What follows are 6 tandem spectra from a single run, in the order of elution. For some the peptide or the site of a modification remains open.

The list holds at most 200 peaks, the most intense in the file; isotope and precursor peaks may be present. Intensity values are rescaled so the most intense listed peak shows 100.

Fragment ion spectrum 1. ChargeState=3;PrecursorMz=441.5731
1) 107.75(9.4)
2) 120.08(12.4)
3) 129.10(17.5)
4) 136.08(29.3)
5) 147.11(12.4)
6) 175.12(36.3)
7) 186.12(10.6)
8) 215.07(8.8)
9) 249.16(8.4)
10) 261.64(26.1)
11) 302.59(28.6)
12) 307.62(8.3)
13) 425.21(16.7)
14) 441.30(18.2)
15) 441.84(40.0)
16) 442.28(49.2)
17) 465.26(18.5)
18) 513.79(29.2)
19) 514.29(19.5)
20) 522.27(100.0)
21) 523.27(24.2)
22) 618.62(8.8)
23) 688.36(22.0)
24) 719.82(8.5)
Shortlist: {"GKGISSSALPYSR": "90%"}
Monoisotopic mass: 1321.6990 Da
Matched intensity: 47%
Backbone bonds with an ion: 5 of 12
Protein match: Small ribosomal subunit protein uS15 N-terminal domain-containing protein (ASPBRDRAFT_195114, A0A1L9UL05)
Organism: Aspergillus brasiliensis
Neutral mass: 1321.697 Da
Residues the ladder does not order: G1-K2, G3-A8, Y11-S12
Fragment ions: y4 522.27, y1 175.12, imm. Y 136.08, y4++ 261.64, y4 iso1 523.27, b8 688.36, y3 425.21, b2 186.12

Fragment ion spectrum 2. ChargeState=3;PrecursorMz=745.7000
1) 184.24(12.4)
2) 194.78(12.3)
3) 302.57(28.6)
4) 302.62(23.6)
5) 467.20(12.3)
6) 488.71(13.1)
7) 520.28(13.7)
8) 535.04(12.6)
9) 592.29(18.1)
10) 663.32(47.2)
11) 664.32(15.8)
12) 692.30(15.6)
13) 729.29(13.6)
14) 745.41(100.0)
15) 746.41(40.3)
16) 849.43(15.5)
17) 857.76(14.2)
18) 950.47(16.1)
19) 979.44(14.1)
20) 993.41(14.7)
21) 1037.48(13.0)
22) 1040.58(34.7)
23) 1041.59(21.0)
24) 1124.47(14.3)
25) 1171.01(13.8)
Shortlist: {"ANSGHPGAPM(ox)GMAPVSHVLFNK": "45%", "ANSGHPGAPMGM(ox)APVSHVLFNK": "15%", "something else": "40%"}
Neutral mass: 2234.078 Da
Fragment ions for the leading candidate: y9 1040.58, b8 692.30, b11 993.41, b12 1124.47, b20-NH3++ 979.44, PVSHV internal 520.28, b11-NH3++ 488.71, b5 467.20

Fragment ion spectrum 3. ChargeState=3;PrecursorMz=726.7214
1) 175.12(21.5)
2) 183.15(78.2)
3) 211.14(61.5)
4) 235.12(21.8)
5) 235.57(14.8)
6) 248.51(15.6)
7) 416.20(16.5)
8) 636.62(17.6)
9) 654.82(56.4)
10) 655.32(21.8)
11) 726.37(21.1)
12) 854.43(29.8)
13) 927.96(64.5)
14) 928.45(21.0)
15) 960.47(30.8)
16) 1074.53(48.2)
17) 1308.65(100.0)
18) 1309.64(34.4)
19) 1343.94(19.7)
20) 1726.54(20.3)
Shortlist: {"IPIFSAAGLPHNEIAAQIC(cam)R": "90%"}
Monoisotopic mass: 2177.1415 Da
Matched intensity: 70%
Backbone bonds with an ion: 6 of 19
Protein match: Vacuolar proton pump subunit B (ASPBRDRAFT_412521, A0A1L9UY17)
Organism: Aspergillus brasiliensis
Neutral mass: 2177.142 Da
Residues the ladder does not order: I1-P2, S5-L9, P10-H11, N12-C19
Fragment ions: y11 1308.65, a2 183.15, y17++ 927.96, b2 211.14, y11++ 654.82, y9 1074.53, y16++ 854.43, PH internal 235.12, y11++ iso1 655.32, y1 175.12

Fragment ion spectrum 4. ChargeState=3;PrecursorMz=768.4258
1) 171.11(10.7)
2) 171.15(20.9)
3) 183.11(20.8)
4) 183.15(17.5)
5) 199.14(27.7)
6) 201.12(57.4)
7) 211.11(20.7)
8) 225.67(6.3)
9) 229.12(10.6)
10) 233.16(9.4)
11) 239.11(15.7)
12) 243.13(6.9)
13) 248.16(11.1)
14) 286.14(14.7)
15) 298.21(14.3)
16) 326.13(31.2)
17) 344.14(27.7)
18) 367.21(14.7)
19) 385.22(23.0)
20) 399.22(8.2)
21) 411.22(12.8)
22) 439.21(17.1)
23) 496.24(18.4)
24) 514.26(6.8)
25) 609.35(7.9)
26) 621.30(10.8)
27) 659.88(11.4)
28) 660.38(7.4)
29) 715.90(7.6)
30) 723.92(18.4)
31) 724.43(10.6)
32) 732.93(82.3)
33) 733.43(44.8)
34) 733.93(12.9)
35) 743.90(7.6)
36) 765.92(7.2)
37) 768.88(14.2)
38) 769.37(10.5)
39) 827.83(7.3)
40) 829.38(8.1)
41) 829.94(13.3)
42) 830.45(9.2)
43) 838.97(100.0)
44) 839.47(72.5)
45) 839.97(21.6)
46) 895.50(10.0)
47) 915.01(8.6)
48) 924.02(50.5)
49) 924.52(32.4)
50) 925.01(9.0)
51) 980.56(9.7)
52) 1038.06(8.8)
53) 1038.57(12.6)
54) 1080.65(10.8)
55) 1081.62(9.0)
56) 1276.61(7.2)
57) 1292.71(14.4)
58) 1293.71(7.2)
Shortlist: {"EVDIGIPDPTGRLEILSIHTK": "90%"}
Monoisotopic mass: 2302.2533 Da
Matched intensity: 72%
Backbone bonds with an ion: 8 of 20
Protein match: Cell division control protein 48 (ASPBRDRAFT_59151, A0A1L9U660)
Organism: Aspergillus brasiliensis
Neutral mass: 2302.256 Da
Residues the ladder does not order: E1-V2, P7-D8, P9-I18, T20-K21
Fragment ions: y15++ 838.97, y13++ 732.93, y15++ iso1 839.47, a2 201.12, y17++ 924.02, y13++ iso1 733.43, y17++ iso1 924.52, b3-H2O 326.13, b3 344.14, y3 385.22, y15++ iso2 839.97, b2-H2O 211.11, b5-H2O 496.24, y13-H2O++ 723.92, b4-H2O 439.21, HT internal 239.11, y3-H2O 367.21, DIG internal 286.14, y19++ iso1 1038.57, y2 248.16, IG internal 171.11, b2 229.12, y13-H2O++ iso1 724.43, y16++ 895.50, y18++ 980.56, y15-NH3++ 830.45, y19++ 1038.06, y17-H2O++ 915.01, DIGI internal 399.22, LE internal 243.13, b5 514.26

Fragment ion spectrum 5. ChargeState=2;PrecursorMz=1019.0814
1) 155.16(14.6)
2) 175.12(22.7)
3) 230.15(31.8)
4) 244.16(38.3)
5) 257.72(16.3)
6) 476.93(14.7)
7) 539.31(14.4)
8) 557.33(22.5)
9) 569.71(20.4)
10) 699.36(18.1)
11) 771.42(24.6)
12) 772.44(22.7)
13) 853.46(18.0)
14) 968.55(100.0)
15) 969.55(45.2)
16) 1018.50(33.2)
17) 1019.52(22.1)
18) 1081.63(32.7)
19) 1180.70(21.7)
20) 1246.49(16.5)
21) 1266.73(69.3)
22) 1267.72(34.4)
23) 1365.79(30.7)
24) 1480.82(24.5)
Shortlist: {"DLTKVDVPTDVDVILVAPK": "90%"}
Monoisotopic mass: 2036.1405 Da
Matched intensity: 46%
Backbone bonds with an ion: 5 of 18
Protein match: Ketol-acid reductoisomerase, mitochondrial (ASPBRDRAFT_45871, A0A1L9UCW8)
Organism: Aspergillus brasiliensis
Neutral mass: 2036.148 Da
Residues the ladder does not order: D1-V5, P8-V13, I14-A17, P18-K19
Fragment ions: y12 1266.73, y2 244.16, y12 iso1 1267.72, TK internal 230.15, y13 1365.79, b7 771.42, y14 1480.82, b5 557.33, b13++ 699.36, b16-NH3++ 853.46, b5-H2O 539.31

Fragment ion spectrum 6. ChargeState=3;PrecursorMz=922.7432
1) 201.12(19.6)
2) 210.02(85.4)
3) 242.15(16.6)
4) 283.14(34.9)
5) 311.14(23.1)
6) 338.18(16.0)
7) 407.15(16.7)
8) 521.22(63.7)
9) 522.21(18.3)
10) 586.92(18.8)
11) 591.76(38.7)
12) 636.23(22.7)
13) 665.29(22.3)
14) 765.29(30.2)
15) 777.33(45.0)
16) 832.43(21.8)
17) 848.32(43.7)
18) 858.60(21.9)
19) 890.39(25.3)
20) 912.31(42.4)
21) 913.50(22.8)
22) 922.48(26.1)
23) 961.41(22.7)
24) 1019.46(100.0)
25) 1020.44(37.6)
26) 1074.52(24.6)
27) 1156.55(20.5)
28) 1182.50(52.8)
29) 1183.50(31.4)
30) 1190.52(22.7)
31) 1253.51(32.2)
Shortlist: {"HNTNYFIEYFALDLLM(ox)EDGEC(cam)R": "90%"}
Monoisotopic mass: 2765.2102 Da
Matched intensity: 62%
Backbone bonds with an ion: 10 of 21
Protein match: Succinate dehydrogenase [ubiquinone] flavoprotein subunit, mitochondrial (ASPBRDRAFT_71746, A0A1L9UVK9)
Organism: Aspergillus brasiliensis
Neutral mass: 2765.208 Da
Residues the ladder does not order: H1-F6, A11-L12, D13-L15, G19-R22
Fragment ions: b8 1019.46, y4 521.22, b9 1182.50, b6 777.33, y7-CH4SO 848.32, y7 912.31, b9++ 591.76, YF-CO internal 283.14, y10 1253.51, b9 iso1 1183.50, y6 765.29, b7 890.39, YF internal 311.14, y8-CH4SO 961.41, y5 636.23, b10++ 665.29

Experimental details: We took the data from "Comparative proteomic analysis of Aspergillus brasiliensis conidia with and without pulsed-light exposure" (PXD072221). The material is from Aspergillus brasiliensis CBS 101740. Conditions of this sample: strain: CBS 101740; material: conidia; treatment: untreated control; dose: 0 J/cm2. enzyme=trypsin. Spectra from Q Exactive HF.